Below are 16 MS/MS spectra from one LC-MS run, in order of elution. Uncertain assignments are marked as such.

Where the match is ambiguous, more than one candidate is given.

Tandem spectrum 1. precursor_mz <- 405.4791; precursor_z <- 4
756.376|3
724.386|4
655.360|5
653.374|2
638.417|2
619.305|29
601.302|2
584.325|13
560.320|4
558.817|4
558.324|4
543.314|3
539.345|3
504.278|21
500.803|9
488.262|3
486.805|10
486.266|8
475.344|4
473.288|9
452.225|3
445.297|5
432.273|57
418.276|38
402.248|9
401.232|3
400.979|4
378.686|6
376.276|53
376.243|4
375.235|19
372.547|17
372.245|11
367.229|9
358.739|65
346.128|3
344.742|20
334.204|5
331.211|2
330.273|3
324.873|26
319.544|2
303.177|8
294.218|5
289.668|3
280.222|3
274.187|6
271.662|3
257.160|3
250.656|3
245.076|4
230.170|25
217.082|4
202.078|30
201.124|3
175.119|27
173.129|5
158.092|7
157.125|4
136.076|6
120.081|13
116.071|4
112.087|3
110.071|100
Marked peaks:
mz,ion
175.119,y1 +R
274.187,y2 +V
375.235,y3 +T
504.278,y4 +E
619.305,y5 +D
378.686,y6++ +H
294.218,b1++ +(tmt)-K(tmt)
358.739,b2++ +E
432.273,b3++ +F
500.803,b4++ +H
334.204,b4+++
372.547,b5+++ +D
158.092,y1-NH3
257.160,y2-NH3
486.266,y4-H2O
400.979,parent-H2O++++
173.129,int TV-CO
201.124,int TV
217.082,int DE-CO
245.076,int DE
346.128,int DET
110.071,imm. H
112.087,imm. R-NH3
120.081,imm. F
230.170,whole tag
401.232,parent-H2O++++ isotope
Putative peptide: (tmt)-K(tmt)EFHDETVR
ID confidence: 0.99
Elemental formula: C66[13C]8H117N17[15N]2O21; Precursor error: -0.5 ppm; Precursor neutral mass: 1617.887 Da

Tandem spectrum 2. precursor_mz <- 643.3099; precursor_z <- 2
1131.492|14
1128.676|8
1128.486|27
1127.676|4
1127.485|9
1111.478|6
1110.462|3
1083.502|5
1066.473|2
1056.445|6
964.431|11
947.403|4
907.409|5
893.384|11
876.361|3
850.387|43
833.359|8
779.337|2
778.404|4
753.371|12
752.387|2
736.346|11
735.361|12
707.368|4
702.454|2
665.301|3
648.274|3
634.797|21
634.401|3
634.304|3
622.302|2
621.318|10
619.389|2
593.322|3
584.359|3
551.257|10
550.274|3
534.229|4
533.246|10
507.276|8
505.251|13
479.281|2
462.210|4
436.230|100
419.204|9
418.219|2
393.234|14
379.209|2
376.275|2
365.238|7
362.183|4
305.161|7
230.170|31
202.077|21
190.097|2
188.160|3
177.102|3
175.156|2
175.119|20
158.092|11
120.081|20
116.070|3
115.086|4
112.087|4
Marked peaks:
mz,ion
175.119,y1 +R
379.209,y3 +GF
436.230,y4 +G
551.257,y5 +N(deam)
665.301,y6 +N
779.337,y7 +N
893.384,y8 +N
393.234,b1 +(tmt)-Y
507.276,b2 +N
621.318,b3 +N
735.361,b4 +N
850.387,b5 +N(deam)
907.409,b6 +G
964.431,b7 +G
158.092,y1-NH3
305.161,y2-NH3
362.183,y3-NH3
418.219,y4-H2O
419.204,y4-NH3
534.229,y5-NH3
648.274,y6-NH3
876.361,y8-NH3
833.359,b5-NH3
947.403,b7-NH3
365.238,a1
479.281,a2
593.322,a3
707.368,a4
634.304,parent-H2O++
634.797,parent-NH3++
112.087,imm. R-NH3
120.081,imm. F
230.170,whole tag
Putative peptide: (tmt)-YNNNN(deam)GGFR
ID confidence: 0.99
Elemental formula: C52[13C]4H81N16[15N]O18; Precursor error: +0.2 ppm; Precursor neutral mass: 1284.605 Da

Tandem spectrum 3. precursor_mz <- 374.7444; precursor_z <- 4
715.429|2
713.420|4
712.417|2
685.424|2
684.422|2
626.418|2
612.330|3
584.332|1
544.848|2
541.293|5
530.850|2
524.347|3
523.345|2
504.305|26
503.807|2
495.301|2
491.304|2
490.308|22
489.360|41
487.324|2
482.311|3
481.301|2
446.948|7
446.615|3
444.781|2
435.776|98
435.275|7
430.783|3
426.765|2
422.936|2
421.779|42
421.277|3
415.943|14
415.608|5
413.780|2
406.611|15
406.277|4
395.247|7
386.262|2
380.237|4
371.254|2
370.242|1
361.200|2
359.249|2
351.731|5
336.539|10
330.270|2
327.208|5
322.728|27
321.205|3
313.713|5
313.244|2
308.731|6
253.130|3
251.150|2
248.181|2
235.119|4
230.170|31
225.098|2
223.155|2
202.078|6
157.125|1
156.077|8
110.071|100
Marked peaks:
mz,ion
489.360,y2 +LK(tmt)
626.418,y3 +H
313.713,y3++
426.765,y5++ +PE
322.728,b2++ +(tmt)-GK(tmt)
371.254,b3++ +P
435.776,b4++ +E
504.305,b5++ +H
336.539,b5+++
359.249,y1-NH3
495.301,b5-H2O++
370.242,parent-H2O++++
223.155,int HL-CO
251.150,int HL
110.071,imm. H
230.170,whole tag
Putative peptide: (tmt)-GK(tmt)PEHLK(tmt)
ID confidence: 0.80
Precursor neutral mass: 1494.948 Da

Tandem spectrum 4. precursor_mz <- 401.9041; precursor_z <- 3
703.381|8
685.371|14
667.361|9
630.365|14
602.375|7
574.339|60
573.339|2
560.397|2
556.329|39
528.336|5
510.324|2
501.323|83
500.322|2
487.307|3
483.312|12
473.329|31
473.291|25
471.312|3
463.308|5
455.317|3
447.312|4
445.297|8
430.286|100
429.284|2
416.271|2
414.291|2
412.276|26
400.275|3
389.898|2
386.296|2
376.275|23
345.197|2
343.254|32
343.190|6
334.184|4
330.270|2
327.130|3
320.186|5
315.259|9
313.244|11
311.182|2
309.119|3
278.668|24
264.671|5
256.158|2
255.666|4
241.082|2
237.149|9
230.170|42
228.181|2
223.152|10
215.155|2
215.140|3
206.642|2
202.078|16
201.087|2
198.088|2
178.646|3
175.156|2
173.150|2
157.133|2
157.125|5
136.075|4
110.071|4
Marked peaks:
mz,ion
376.275,y1 +K(tmt)
463.308,y2 +S
574.339,y3 +E(-h2o)
703.381,y4 +E
343.254,b1 +(tmt)-L
430.286,b2 +S
501.323,b3 +A
630.365,b4 +E
445.297,y2-H2O
223.152,y2-H2O++
556.329,y3-H2O
278.668,y3-H2O++
685.371,y4-H2O
343.190,y4-H2O++
412.276,b2-H2O
483.312,b3-H2O
315.259,a1
473.329,a3
602.375,a4
201.087,int AE
241.082,int EE(-h2o)
230.170,whole tag
Putative peptide: (tmt)-LSAEE(-h2o)SK(tmt)
ID confidence: 0.45
Also possible: (tmt)-LSAEES(-h2o)K(tmt) (0.40)
Precursor neutral mass: 1202.690 Da

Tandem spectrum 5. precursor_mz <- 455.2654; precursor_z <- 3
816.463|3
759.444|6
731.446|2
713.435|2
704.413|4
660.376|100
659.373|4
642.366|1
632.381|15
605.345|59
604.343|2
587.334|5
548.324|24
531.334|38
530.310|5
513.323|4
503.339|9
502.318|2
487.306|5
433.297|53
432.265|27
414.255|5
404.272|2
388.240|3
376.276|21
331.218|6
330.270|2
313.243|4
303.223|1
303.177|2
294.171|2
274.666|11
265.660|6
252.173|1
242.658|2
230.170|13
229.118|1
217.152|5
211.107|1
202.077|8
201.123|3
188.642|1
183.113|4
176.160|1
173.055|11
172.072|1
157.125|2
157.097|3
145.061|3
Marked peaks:
mz,ion
376.276,y1 +K(tmt)
188.642,y1++
433.297,y2 +G
217.152,y2++
548.324,y3 +N(deam)
274.666,y3++
605.345,y4 +G
303.177,y4++
704.413,y5 +V
331.218,b1 +(tmt)-T
432.265,b2 +T
531.334,b3 +V
660.376,b4 +E
759.444,b5 +V
816.463,b6 +G
530.310,y3-H2O
587.334,y4-H2O
414.255,b2-H2O
513.323,b3-H2O
642.366,b4-H2O
303.223,a1
404.272,a2
503.339,a3
632.381,a4
731.446,a5
145.061,int GN(deam)-CO
157.097,int VG
173.055,int GN(deam)
183.113,int TV-H2O
201.123,int TV
211.107,int VE-H2O
229.118,int VE
230.170,whole tag
Putative peptide: (tmt)-TTVEVGN(deam)GK(tmt)
ID confidence: 0.99
Elemental formula: C53[13C]8H104N12[15N]2O20; Precursor error: -1.2 ppm; Precursor neutral mass: 1362.774 Da

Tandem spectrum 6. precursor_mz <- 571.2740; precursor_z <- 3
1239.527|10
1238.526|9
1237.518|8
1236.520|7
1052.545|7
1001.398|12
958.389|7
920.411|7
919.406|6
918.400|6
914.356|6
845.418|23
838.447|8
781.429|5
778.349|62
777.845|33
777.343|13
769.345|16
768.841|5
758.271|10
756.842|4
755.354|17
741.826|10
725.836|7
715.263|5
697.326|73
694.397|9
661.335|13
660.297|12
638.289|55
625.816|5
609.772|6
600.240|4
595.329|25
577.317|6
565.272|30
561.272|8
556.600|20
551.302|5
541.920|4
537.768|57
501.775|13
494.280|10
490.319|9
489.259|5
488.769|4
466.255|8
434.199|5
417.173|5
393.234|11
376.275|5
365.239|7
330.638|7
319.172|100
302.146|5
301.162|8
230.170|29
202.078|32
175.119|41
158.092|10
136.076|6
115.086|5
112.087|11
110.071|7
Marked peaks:
mz,ion
175.119,y1 +R
319.172,y3 +GS
434.199,y4 +D
638.289,y6 +GF
609.772,y12++
660.297,y13++ +T
393.234,b1 +(tmt)-Y
494.280,b2 +T
595.329,b3 +T
694.397,b4 +V
781.429,b5 +S
838.447,b6 +G
158.092,y1-NH3
301.162,y3-H2O
302.146,y3-NH3
417.173,y4-NH3
758.271,y7-NH3
914.356,y9-NH3
1001.398,y10-NH3
577.317,b3-H2O
365.239,a1
565.272,parent-H2O+++
112.087,imm. R-NH3
136.076,imm. Y
230.170,whole tag
Putative peptide: (tmt)-YTTVSGVDGFDGSR + a sodium ion in place of a proton (+21.982 Da) (site open)
ID confidence: 0.90
Precursor neutral mass: 1710.800 Da

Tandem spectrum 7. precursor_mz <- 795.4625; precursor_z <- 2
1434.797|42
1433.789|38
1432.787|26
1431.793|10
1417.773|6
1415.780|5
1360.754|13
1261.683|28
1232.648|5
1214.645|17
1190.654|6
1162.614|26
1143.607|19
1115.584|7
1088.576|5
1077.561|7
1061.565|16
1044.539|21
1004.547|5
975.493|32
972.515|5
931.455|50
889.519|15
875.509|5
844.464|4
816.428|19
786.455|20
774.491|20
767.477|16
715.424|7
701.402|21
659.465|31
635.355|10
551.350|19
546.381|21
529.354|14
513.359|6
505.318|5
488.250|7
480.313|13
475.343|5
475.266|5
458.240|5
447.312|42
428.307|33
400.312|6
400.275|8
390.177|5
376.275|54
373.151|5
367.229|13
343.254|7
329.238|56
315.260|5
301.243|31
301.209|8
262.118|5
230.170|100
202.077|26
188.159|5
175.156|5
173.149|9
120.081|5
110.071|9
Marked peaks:
mz,ion
376.275,y1 +K(tmt)
447.312,y2 +A
546.381,y3 +V
659.465,y4 +I
774.491,y5 +D
889.519,y6 +N(deam)
1004.547,y7 +D
1061.565,y8 +G
1162.614,y9 +T
1261.683,y10 +V
329.238,b1 +(tmt)-V
428.307,b2 +V
529.354,b3 +T
701.402,b5 +GD
816.428,b6 +N(deam)
931.455,b7 +D
1044.539,b8 +I
1143.607,b9 +V
1214.645,b10 +A
301.243,a1
400.312,a2
786.455,parent-H2O++
230.170,whole tag
Putative peptide: (tmt)-VVTGDN(deam)DIVAK(tmt)
ID confidence: 0.99
Elemental formula: C64[13C]8H122N14[15N]2O23; Precursor error: +1.7 ppm; Precursor neutral mass: 1588.910 Da

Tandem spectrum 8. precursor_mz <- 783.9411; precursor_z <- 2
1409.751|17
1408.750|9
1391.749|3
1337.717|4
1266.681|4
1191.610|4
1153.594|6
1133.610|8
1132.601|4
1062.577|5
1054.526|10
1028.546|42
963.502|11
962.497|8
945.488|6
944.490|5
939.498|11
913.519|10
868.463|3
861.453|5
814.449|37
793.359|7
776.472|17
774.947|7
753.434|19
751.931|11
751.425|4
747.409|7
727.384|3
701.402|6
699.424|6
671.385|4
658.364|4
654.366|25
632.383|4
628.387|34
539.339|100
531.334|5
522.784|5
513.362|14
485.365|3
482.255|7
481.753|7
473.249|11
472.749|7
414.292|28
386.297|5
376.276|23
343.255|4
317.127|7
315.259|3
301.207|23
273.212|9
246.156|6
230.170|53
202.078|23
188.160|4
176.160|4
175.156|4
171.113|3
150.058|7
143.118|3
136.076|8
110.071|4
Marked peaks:
mz,ion
376.276,y1 +K(tmt)
539.339,y2 +Y
654.366,y3 +N(deam)
753.434,y4 +V
868.463,y5 +D
939.498,y6 +A
1054.526,y7 +D
1153.594,y8 +V
1266.681,y9 +L
301.207,b1 +(tmt)-A
414.292,b2 +L
513.362,b3 +V
628.387,b4 +D
699.424,b5 +A
814.449,b6 +D
913.519,b7 +V
1028.546,b8 +N(deam)
1191.610,b9 +Y
273.212,a1
386.297,a2
485.365,a3
136.076,imm. Y
230.170,whole tag
Putative peptide: (tmt)-ALVDADVN(deam)YK(tmt)
ID confidence: 0.99
Elemental formula: C65[13C]8H117N13[15N]2O22; Precursor error: -1.9 ppm; Precursor neutral mass: 1565.868 Da

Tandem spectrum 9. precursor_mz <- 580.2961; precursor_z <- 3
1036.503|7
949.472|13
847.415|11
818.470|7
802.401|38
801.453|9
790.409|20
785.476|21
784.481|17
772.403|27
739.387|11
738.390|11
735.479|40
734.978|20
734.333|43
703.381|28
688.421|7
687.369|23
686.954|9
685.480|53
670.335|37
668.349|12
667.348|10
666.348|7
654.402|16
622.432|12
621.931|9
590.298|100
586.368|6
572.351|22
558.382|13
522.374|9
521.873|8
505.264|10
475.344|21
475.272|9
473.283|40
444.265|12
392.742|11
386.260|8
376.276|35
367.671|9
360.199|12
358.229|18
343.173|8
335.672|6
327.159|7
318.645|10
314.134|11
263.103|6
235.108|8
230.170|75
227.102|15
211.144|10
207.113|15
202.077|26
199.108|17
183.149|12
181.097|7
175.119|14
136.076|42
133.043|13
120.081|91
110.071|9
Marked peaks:
mz,ion
175.119,y1 +R
360.199,y3 +NA
473.283,y4 +I
572.351,y5 +V
802.401,y7 +DD
949.472,y8 +F
1036.503,y9 +S
475.272,b3 +(tmt)-SSA
590.298,b4 +D
703.381,b5 +L
790.409,b6 +S
343.173,y3-NH3
772.403,b6-H2O
120.081,imm. F
230.170,whole tag
Putative peptide: (tmt)-SSADLSFDDVINAR
ID confidence: 0.99
Elemental formula: C71[13C]4H120N19[15N]O27; Precursor error: -4.1 ppm; Precursor neutral mass: 1737.866 Da

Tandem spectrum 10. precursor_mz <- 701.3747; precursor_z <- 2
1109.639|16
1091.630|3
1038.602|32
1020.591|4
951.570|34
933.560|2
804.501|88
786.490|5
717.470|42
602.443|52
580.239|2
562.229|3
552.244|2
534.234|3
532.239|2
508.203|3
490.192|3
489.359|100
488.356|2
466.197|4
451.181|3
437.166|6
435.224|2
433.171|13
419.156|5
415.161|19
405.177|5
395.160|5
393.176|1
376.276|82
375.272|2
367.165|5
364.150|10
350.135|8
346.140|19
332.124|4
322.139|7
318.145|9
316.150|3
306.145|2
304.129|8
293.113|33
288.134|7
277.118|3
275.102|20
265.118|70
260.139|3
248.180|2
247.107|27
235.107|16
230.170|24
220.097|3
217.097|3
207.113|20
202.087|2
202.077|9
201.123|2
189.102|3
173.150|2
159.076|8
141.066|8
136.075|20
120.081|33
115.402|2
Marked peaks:
mz,ion
376.276,y1 +K(tmt)
489.359,y2 +L
602.443,y3 +I
717.470,y4 +D
804.501,y5 +S
951.570,y6 +F
1038.602,y7 +S
1109.639,y8 +A
293.113,b2 +EY
364.150,b3 +A
451.181,b4 +S
786.490,y5-H2O
933.560,y6-H2O
1020.591,y7-H2O
1091.630,y8-H2O
275.102,b2-H2O
346.140,b3-H2O
433.171,b4-H2O
580.239,b5-H2O
265.118,a2
141.066,int AS-H2O
159.076,int AS
207.113,int YA-CO
235.107,int YA
288.134,int ASF-H2O
304.129,int YAS-H2O
306.145,int ASF
316.150,int SDI
322.139,int YAS
332.124,int FSD-H2O
350.135,int FSD
393.176,int ASFS
437.166,int SFSD
120.081,imm. F
136.075,imm. Y
230.170,whole tag
Putative peptide: EYASFSDILK(tmt)
ID confidence: 0.99
Elemental formula: C62[13C]4H101N12[15N]O20; Precursor error: -3.0 ppm; Precursor neutral mass: 1400.735 Da

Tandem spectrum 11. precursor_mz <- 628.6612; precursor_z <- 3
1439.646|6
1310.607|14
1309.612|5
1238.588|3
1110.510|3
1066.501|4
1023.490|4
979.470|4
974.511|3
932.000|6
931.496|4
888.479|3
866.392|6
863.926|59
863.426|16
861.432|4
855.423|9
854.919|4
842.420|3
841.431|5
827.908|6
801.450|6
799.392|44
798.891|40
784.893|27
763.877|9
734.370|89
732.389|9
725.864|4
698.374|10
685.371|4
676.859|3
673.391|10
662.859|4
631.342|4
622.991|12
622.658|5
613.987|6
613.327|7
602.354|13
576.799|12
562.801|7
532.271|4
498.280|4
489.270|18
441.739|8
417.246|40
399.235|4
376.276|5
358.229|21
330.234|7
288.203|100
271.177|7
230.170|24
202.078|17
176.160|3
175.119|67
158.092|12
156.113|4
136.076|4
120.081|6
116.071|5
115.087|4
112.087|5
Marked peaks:
mz,ion
175.119,y1 +R
288.203,y2 +I
417.246,y3 +E
532.271,y4 +D
631.342,y5 +V
732.389,y6 +T
763.877,y13++
358.229,b1 +(tmt)-Q
489.270,b2 +M
602.354,b3 +I
673.391,b4 +A
801.450,b5 +Q
888.479,b6 +S
158.092,y1-NH3
271.177,y2-NH3
399.235,y3-H2O
613.327,y5-H2O
866.392,y7-NH3
979.470,y8-NH3
1066.501,y9-NH3
330.234,a1
622.658,parent-H2O+++
622.991,parent-NH3+++
112.087,imm. R-NH3
230.170,whole tag
Putative peptide: (tmt)-QMIAQSIETVDEIR and a sodium ion in place of a proton (+21.982 Da), position not fixed by the fragments
ID confidence: 0.90
Precursor neutral mass: 1882.962 Da

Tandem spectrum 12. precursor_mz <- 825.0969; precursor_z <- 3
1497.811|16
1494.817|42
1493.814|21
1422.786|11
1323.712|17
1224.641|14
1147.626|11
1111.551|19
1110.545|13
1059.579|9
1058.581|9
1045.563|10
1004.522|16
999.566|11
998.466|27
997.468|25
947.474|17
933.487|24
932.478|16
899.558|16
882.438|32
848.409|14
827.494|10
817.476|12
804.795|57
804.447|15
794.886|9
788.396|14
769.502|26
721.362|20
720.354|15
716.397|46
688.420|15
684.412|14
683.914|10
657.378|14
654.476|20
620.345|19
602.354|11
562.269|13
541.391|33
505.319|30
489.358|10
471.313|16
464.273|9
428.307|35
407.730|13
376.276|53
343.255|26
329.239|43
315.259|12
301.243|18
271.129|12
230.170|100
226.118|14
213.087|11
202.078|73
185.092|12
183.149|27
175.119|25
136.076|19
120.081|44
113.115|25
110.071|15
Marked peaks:
mz,ion
175.119,y1 +R
848.409,y7
947.474,y8 +V
329.239,b1 +(tmt)-V
471.313,b3 +AA
602.354,b4 +M
716.397,b5 +N
301.243,a1
230.170,whole tag
Putative peptide: (tmt)-VAAMNPIALDETAVSQETIDR
ID confidence: 0.80
Precursor neutral mass: 2472.269 Da

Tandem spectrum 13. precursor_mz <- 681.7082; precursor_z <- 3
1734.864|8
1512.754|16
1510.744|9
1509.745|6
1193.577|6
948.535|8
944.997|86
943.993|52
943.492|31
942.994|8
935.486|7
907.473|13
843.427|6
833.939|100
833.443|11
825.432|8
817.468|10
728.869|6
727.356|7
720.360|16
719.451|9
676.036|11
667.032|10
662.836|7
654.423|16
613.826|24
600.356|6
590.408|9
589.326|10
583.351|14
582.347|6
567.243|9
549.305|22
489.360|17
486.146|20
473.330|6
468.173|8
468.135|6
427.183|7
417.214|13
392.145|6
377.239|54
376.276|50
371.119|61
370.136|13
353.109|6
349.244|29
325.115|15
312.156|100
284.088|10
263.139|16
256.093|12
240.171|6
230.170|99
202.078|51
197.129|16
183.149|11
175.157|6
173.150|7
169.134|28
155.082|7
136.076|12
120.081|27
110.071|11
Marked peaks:
mz,ion
376.276,y1 +K(tmt)
489.360,y2 +I
590.408,y3 +T
719.451,y4 +E
613.826,y8++
728.869,y10++ +TE
833.939,y12++ +PI
377.239,b1 +(tmt)-F
817.468,b5
720.360,y10-NH3++
825.432,y12-NH3++
349.244,a1
676.036,parent-NH3+++
120.081,imm. F
230.170,whole tag
Putative peptide: (tmt)-FPITEENLEETIK(tmt) with a sodium ion in place of a proton (+21.982 Da) (unlocalised)
ID confidence: 0.90
Precursor neutral mass: 2042.103 Da

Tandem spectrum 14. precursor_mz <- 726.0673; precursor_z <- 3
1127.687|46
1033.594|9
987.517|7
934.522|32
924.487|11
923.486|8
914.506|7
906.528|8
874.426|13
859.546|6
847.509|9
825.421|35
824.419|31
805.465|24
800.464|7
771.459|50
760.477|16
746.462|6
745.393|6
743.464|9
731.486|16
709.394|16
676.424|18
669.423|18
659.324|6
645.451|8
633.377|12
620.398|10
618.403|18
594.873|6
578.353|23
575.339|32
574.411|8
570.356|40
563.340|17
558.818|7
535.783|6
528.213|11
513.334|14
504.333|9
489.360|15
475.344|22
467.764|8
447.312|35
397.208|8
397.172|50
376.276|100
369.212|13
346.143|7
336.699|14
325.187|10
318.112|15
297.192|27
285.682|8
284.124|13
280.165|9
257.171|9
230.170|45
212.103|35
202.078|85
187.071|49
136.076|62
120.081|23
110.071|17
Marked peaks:
mz,ion
376.276,y1 +K(tmt)
475.344,y2 +V
574.411,y3 +V
645.451,y4 +A
760.477,y5 +D
859.546,y6 +V
563.340,b3 +(tmt)-SFV
676.424,b4 +I
805.465,b5 +E
120.081,imm. F
136.076,imm. Y
230.170,whole tag
Putative peptide: (tmt)-SFVIESM(ox)NYVDAVVK(tmt) as its M+1 isotope
ID confidence: 0.98
Elemental formula: C93[13C]8H161N19[15N]2O29S; Precursor neutral mass: 2175.180 Da (M+1 peak)

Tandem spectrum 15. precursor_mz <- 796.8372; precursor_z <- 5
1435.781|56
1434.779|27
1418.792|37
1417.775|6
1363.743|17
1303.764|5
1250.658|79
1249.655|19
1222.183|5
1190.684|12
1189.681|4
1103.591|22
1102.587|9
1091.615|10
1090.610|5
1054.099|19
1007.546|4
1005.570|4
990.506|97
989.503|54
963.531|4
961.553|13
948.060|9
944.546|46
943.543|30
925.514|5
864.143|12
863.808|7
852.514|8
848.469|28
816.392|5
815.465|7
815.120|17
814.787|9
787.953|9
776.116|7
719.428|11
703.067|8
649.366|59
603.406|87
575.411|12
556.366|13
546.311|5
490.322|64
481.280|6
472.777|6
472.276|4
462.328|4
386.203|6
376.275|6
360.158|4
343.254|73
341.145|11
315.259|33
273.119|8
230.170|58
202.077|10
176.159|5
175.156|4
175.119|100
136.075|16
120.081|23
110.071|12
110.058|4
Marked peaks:
mz,ion
376.275,y1 +K(tmt)
852.514,y5
948.060,y13++
1005.570,y14++ +N(deam)
1054.099,y15++ +P
703.067,y15+++
814.787,y18+++ +PTH
863.808,y19+++ +F
963.531,y22+++ +DAL
343.254,b1 +(tmt)-L
556.366,b3 +VN
719.428,b4 +Y
848.469,b5 +E
961.553,b6 +L
1435.781,y22-H2O++
943.543,b6-H2O
315.259,a1
360.158,int LMD
110.071,imm. H
120.081,imm. F
136.075,imm. Y
230.170,whole tag
815.120,y18+++ isotope
864.143,y19+++ isotope
Putative peptide: (tmt)-LVNYELMDALFPTHPN(deam)GQQTTLGK(tmt)PEHLK(tmt)
ID confidence: 0.85
Elemental formula: C172[13C]12H290N41[15N]3O51S; Precursor error: +0.3 ppm; Precursor neutral mass: 3979.150 Da

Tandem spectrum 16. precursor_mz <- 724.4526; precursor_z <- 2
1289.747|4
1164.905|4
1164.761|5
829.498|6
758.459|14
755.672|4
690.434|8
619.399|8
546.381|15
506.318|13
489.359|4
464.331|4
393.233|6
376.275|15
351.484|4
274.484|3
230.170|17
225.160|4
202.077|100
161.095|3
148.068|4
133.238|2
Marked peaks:
mz,ion
376.275,y1 +K(tmt)
489.359,y2 +I
546.381,y3 +G
758.459,y5 +PN(deam)
829.498,y6 +A
393.233,b1 +(tmt)-Y
506.318,b2 +I
619.399,b3 +I
690.434,b4 +A
230.170,whole tag
Putative peptide: (tmt)-YIIAPN(deam)GIK(tmt)
ID confidence: 0.90
Elemental formula: C63[13C]8H116N12[15N]2O17; Precursor error: +3.8 ppm; Precursor neutral mass: 1446.891 Da

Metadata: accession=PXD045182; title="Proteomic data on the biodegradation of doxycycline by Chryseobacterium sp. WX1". The sample originates from Chryseobacterium sp. P567. The sample: strain: WX1; material: cells; time: 24 h; medium: doxycycline degradation medium. The protein sample was treated with trypsin for digestion. Instrument: Orbitrap Exploris 480, HCD.